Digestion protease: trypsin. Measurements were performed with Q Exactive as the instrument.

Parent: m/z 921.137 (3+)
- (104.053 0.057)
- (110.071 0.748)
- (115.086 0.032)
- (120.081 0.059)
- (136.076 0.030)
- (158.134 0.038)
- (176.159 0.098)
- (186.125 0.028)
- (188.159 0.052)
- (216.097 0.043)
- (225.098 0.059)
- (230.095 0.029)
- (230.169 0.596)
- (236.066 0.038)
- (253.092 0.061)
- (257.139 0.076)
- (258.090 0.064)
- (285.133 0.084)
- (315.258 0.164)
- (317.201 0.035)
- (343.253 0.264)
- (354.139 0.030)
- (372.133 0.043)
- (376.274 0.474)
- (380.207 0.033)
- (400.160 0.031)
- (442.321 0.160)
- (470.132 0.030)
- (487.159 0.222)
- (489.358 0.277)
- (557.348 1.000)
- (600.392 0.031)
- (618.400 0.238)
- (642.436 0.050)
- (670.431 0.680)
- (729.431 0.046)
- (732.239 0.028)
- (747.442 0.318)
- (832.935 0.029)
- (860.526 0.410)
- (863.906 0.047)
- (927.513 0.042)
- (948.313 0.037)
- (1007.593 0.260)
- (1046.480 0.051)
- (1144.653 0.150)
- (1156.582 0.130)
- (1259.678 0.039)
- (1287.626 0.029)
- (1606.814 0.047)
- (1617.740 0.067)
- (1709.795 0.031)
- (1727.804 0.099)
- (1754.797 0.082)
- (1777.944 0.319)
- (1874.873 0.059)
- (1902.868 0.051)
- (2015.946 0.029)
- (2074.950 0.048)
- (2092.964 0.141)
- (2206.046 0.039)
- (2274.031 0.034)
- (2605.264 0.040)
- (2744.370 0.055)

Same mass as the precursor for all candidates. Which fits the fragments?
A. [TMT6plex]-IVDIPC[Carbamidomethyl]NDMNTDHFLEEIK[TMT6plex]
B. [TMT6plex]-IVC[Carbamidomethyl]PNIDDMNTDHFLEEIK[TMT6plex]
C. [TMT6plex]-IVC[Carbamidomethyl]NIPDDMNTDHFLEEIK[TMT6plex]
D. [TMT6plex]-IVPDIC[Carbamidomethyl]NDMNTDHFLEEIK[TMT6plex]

A: [TMT6plex]-IVDIPC[Carbamidomethyl]NDMNTDHFLEEIK[TMT6plex].

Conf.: high
Ions assigned:
- imm(M), 104.053
- imm(H), 110.071
- imm(F), 120.081
- int(NT), 216.097
- int(DH-CO), 225.098
- int(PC[Carbamidomethyl]-CO), 230.095
- intact tag, 230.169
- int(DH), 253.092
- int(HF-CO), 257.139
- int(PC[Carbamidomethyl]), 258.090
- int(HF), 285.133
- a1, 315.258
- b1, 343.253
- int(TDH), 354.139
- int(PC[Carbamidomethyl]N), 372.133
- y1, 376.274
- int(DHF), 400.160
- b2, 442.321
- int(PC[Carbamidomethyl]ND), 487.159
- y2, 489.358
- b3, 557.348
- y3-H2O, 600.392
- y3, 618.400
- a4, 642.436
- b4, 670.431
- y4-H2O, 729.431
- int(PC[Carbamidomethyl]NDMN), 732.239
- y4, 747.442
- y5, 860.526
- b6, 927.513
- y6, 1007.593
- y15^2, 1046.480
- y7, 1144.653
- b8, 1156.582
- y8, 1259.678
- b9, 1287.626
- b12, 1617.740
- b13, 1754.797
- y15-NH3, 2074.950